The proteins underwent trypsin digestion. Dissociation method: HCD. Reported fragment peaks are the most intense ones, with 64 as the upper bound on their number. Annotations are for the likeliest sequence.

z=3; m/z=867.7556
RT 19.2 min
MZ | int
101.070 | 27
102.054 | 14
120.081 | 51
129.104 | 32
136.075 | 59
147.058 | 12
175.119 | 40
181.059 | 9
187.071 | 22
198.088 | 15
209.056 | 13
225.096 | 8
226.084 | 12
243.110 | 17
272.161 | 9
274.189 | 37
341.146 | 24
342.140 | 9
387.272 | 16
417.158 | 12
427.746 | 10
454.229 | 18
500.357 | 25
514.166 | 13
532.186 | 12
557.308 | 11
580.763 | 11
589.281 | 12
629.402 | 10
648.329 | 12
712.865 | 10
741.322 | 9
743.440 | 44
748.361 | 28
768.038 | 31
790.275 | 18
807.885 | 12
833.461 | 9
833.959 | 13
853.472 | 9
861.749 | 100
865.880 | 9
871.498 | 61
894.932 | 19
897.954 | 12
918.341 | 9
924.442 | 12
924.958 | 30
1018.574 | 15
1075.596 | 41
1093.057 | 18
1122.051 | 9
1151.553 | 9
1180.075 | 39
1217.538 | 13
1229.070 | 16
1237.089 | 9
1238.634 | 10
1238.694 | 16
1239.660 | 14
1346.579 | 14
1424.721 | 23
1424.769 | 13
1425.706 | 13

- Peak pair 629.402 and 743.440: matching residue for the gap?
  Between the peaks lies a gap of 114.038, matching asparagine (N), for which the residue mass is 114.043.

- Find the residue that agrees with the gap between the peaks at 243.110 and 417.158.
  The separation is 174.048, consistent with cysteine (C) with propionamide at residue mass 174.046.

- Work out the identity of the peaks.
  175.119 -> y1 | 274.189 -> y2 | 387.272 -> y3 | 500.357 -> y4 | 629.402 -> y5 | 743.440 -> y6 | 871.498 -> y7 | 1018.574 -> y8 | 1075.596 -> y9 | 1424.721 -> y12 | 712.865 -> y12++ | 833.461 -> y14++ | 1093.057 -> y18++ | 1180.075 -> y19++ | 1237.089 -> y20++ | 243.110 -> b2 | 417.158 -> b3 | 532.186 -> b4 | 865.880 -> b14++ | 427.746 -> y7-NH3++ | 225.096 -> b2-H2O | 226.084 -> b2-NH3 | 514.166 -> b4-H2O | 790.275 -> b6-NH3 | 918.341 -> b7-H2O | 580.763 -> b9-NH3++ | 1217.538 -> b10-NH3 | 1346.579 -> b11-NH3 | 101.070 -> a1 | 861.749 -> prec-H2O+++ | 187.071 -> internal-GE | 102.054 -> immonium E | 120.081 -> immonium F | 136.075 -> immonium Y | 833.959 -> y14++ iso1

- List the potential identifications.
  1. QNC[Propionamide]DQFEKLGEYGFQNELIVR	0.90

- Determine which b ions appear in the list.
  b2, b3, b4 and b14.

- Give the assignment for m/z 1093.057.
  That's y18++ at m/z 1093.057, in other words the last 18 residues (DQFEKLGEYGFQNELIVR), charge 2+.

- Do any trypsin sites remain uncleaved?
  The peptide has 1, after K8.